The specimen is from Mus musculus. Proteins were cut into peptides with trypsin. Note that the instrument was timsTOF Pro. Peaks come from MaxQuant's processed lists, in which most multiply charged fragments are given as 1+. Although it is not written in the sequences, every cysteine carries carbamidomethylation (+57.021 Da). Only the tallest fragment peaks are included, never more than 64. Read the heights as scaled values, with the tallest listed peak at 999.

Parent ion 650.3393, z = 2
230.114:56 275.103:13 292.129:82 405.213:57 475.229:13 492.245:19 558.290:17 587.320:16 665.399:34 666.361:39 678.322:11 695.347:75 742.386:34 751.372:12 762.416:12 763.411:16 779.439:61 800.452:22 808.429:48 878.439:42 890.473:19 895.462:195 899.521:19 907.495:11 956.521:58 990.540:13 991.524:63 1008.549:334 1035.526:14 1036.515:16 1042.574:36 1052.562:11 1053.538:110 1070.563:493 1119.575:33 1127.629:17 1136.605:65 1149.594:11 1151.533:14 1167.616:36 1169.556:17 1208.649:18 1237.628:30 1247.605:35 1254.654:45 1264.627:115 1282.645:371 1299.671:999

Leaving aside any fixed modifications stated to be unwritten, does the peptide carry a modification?
Yes, the peptide carries hydroxyisobutyrylation on K7.

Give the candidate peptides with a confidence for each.
1. YQLSIHK(hib)NPN, 90%

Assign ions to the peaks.
y2 +PN (230.114) | y4 +K(hib)N (558.290) | y5 +H (695.347) | y6 +I (808.429) | y7 +S (895.462) | y8 +L (1008.549) | y9 +Q (1136.605) | b2 +YQ (292.129) | b3 +L (405.213) | b4 +S (492.245) | b6 +IH (742.386) | b7 +K(hib) (956.521) | b8 +N (1070.563) | b9 +P (1167.616) | y5-NH3 (678.322) | y7-NH3 (878.439) | y8-H2O (990.540) | y8-NH3 (991.524) | y9-NH3 (1119.575) | b2-NH3 (275.103) | b5-H2O (587.320) | b8-H2O (1052.562) | b8-NH3 (1053.538) | a8 (1042.574) | prec (1299.671)

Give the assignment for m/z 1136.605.
The peak at m/z 1136.605 is y9: the last 9 residues (QLSIHKNPN), charge 1+.

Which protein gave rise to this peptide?
Sodium/potassium-transporting ATPase subunit alpha-1 (Atp1a1, Q8VDN2), residues 488 to 497.

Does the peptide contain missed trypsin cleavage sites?
Count: 0.

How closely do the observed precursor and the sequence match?
Calculated m/z: 650.3382; error: +1.7 ppm.